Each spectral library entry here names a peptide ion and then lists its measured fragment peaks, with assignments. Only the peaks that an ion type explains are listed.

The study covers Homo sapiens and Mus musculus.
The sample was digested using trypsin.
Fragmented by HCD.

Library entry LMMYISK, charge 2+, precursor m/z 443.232
129.1021 18 y1-H2O+
130.0864 9 y1-NH3+
136.0753 9 imm. Y
147.1126 19 y1+
216.1339 10 y2-H2O+
217.1367 100 a2+
234.1445 66 y2+
245.1313 20 b2+
347.2286 32 y3+
364.1884 4 YIS internal
408.1936 9 MYI internal
426.1504 24 MMY internal
495.2287 5 MYIS internal
510.2919 28 y4+
539.2352 3 b4+
623.3251 3 y5-H2O+
641.3316 79 y5+
772.3719 57 y6+
Certainty: 99%